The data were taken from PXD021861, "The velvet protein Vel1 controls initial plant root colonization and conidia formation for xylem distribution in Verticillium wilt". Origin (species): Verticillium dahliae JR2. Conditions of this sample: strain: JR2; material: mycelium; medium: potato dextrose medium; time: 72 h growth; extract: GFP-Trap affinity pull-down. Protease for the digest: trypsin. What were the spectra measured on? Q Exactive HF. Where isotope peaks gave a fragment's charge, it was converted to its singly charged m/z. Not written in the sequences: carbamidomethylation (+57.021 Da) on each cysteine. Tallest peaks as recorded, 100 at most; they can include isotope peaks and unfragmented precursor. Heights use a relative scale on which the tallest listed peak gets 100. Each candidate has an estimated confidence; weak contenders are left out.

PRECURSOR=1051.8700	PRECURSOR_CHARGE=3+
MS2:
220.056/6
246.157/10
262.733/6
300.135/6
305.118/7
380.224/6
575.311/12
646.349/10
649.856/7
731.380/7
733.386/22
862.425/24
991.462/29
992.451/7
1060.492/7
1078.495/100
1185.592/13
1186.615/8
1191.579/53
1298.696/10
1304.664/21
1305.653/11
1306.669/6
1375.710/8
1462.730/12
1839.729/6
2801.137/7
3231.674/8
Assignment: VVTSGGVSAGIDAALYMVSALISEESATEVAR - fairly confident
Modifications: none
Share of listed intensity explained: 77%
Bond coverage: 13 of 31
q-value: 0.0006
Observed mass: 3152.588 Da
Residues the ladder does not order: V1-A14, Y16-V18, T28-V30, A31-R32
Ions assigned: y_2 +AR (246.157), y_5 +TEV (575.311), y_6 +A (646.349), y_7 +S (733.386), y_8 +E (862.425), y_9 +E (991.462), y_10 +S (1078.495), y_11 +I (1191.579), y_12 +L (1304.664), y_13 +A (1375.710), y_14 +S (1462.730), b_14 (1185.592), b_15 +L (1298.696), y_10-H2O (1060.492)